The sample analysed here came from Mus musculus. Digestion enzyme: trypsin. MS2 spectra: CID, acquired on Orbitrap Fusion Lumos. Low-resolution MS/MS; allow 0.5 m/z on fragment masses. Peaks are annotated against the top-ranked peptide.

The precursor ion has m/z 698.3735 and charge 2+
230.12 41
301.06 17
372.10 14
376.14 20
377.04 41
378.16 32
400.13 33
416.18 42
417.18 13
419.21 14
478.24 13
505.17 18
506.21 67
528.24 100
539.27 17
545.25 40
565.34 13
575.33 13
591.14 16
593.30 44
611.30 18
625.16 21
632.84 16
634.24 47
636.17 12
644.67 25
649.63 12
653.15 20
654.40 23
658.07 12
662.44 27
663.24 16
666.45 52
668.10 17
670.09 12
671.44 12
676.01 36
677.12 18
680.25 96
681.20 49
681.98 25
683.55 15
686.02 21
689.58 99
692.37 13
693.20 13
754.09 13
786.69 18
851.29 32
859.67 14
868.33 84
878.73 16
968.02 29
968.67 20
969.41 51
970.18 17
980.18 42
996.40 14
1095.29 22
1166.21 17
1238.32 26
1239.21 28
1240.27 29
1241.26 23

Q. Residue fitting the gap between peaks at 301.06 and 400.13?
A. The gap equals 99.07 and corresponds to valine (V), which has a residue mass of 99.07.

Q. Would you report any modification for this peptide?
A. Yes: a TMT 6/10/11-plex tag on the N-terminus.

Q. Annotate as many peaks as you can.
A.
- 416.18: y4
- 545.25: y5 +E
- 868.33: y8 +PPE
- 996.40: y9 +Q
- 1095.29: y10 +V
- 301.06: b1 +(tmt)-A
- 400.13: b2 +V
- 528.24: b3 +Q
- 625.16: b4 +P
- 851.29: b6 +PE
- 372.10: a2
- 689.58: precursor-H2O 2+
- 417.18: y4 isotope

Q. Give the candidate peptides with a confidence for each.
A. (tmt)-AVQPPEEGPSR
Confidence in the match: high, 98%